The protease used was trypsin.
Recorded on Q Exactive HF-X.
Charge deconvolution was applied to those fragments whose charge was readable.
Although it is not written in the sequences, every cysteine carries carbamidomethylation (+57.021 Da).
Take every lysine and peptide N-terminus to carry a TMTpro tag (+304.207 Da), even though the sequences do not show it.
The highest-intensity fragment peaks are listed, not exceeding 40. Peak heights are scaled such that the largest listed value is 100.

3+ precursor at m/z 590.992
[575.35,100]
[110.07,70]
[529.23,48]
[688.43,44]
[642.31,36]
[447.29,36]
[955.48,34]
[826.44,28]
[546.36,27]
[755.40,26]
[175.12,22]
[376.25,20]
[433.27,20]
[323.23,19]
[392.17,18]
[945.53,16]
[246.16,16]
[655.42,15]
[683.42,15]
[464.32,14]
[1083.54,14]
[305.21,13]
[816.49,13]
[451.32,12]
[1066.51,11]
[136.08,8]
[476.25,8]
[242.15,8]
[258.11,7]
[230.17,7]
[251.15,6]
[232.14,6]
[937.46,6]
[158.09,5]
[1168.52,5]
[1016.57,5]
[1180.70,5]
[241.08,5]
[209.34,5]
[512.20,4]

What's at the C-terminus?
Arginine [R].

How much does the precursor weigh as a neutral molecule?
The neutral mass is 1769.954 Da, from (m/z − 1.00728) × 3.

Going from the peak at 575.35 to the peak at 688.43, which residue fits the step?
The interval measures 113.08 and matches leucine or isoleucine (L/I), residue mass 113.08.

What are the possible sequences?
{"AAQLQEALLHCGR": "confident"}

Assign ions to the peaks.
110.07,Imm-H
158.09,y1-NH3
175.12,y1
232.14,y2
242.15,internal QL
251.15,internal LH
258.11,internal QE
305.21,intact tag
376.25,b1
392.17,y3
447.29,b2
512.20,y4-NH3
529.23,y4
575.35,b3
642.31,y5
688.43,b4
755.40,y6
816.49,b5
826.44,y7
937.46,y8-H2O
945.53,b6
955.48,y8
1016.57,b7
1066.51,y9-NH3
1083.54,y9

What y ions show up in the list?
y1, y2, y3, y4, y5, y6, y7, y8 and y9.

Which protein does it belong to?
Dystonin (DST, A0A9F5N2J8), residues 3478 to 3490.